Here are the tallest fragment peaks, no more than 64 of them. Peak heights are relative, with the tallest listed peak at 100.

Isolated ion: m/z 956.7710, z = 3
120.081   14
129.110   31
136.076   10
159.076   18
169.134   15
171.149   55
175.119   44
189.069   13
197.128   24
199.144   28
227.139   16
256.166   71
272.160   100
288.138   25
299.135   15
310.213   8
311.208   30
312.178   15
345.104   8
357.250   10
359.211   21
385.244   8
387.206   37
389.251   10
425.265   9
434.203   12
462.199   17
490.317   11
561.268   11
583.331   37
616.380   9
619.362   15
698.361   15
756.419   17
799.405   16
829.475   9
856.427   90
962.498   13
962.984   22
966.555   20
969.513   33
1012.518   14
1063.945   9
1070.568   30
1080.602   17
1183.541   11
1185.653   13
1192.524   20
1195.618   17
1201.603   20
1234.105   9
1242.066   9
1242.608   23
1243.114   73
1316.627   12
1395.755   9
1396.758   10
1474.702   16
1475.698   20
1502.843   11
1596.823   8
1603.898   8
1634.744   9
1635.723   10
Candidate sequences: {"VVGMVGSIDNDFC[Carbamidomethyl]GTDMTIGTDSALHR": "almost certain, 99%"}
Modifications: carbamidomethylation on C13 | Calculated mass: 2867.2888 Da | Bond coverage: 15 of 26 | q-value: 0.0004 | From protein: ATP-dependent 6-phosphofructokinase, platelet type (PFKP, Q01813) | Precursor neutral mass: 2867.291 Da | Specificity: one end was not made by the enzyme | Residues whose order the peaks leave open: V5-C13, G14-T15, S23-A24
Peak labels:
| m/z | ion |
|---|---|
| 175.119 | y1 |
| 312.178 | y2 |
| 425.265 | y3 |
| 583.331 | y5 |
| 698.361 | y6 |
| 799.405 | y7 |
| 856.427 | y8 |
| 969.513 | y9 |
| 1070.568 | y10 |
| 1201.603 | y11 |
| 1316.627 | y12 |
| 1474.702 | y14 |
| 199.144 | b2 |
| 256.166 | b3 |
| 387.206 | b4 |
| 171.149 | a2 |
| 359.211 | a4 |
| 159.076 | internal-GT |
| 189.069 | internal-GM |
| 272.160 | internal-TIG |
| 288.138 | internal-VGM |
| 345.104 | internal-DND |
| 120.081 | immonium F |
| 1475.698 | y14 M+1 |

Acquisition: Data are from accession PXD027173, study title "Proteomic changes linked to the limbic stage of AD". organism=Homo sapiens. Conditions of this sample: material: brain tissue, entorhinal cortex; clinical group: Alzheimer's disease (Braak stage III-IV); extract: NAS-d3 chemical acetylation, unenriched peptides (global proteome and acetylome). Digestion of the proteins employed trypsin. Tandem mass spectra were obtained on Q Exactive HF by means of HCD fragmentation.